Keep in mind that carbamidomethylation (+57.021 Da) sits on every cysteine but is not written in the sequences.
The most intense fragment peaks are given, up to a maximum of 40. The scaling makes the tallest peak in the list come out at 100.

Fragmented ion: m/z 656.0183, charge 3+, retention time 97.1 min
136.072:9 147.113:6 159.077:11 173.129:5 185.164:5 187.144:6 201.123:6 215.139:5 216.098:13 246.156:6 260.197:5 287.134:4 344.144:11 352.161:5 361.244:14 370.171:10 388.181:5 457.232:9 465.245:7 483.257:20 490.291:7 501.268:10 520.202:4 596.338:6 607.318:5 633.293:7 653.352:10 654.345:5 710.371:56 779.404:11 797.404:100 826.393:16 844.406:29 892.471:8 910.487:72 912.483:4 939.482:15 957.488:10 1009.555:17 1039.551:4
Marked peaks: 147.113 is y1; 260.197 is y2; 361.244 is y3; 490.291 is y4; 653.352 is y5; 710.371 is y6; 797.404 is y7; 910.487 is y8; 1009.555 is y9; 159.077 is b2; 216.098 is b3; 287.134 is b4; 388.181 is b5; 501.268 is b6; 844.406 is b9; 957.488 is b10; 892.471 is y8-H2O; 370.171 is b5-H2O; 483.257 is b6-H2O; 596.338 is b7-H2O; 826.393 is b9-H2O; 939.482 is b10-H2O; 173.129 is internal LS-CO; 187.144 is internal TI-CO; 201.123 is internal LS; 215.139 is internal TI; 344.144 is internal IDD; 457.232 is internal IIDD
Peptide call: SAGATIIDDLVLSGYETLK, confident, 99%
Chemical formula: C87H144N20O31
Calculated mass: 1965.0306 Da
Explained intensity: 87%
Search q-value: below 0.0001
Protein match: Amidase domain-containing protein (SMACR_00502, A0A8S9A442)

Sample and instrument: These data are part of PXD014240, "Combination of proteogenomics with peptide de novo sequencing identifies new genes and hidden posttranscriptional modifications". Sample origin: Sordaria macrospora. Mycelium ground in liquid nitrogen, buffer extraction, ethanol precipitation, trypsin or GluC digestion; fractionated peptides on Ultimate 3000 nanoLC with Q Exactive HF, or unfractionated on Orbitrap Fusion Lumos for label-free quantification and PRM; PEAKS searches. Experimental condition: strain: R19027 (wild type); genotype: wild type; genome: PRJNA391581; material: mycelium; time: 7 days; medium: BMM liquid medium; method: trypsin digestion, pH 8. Protease: trypsin.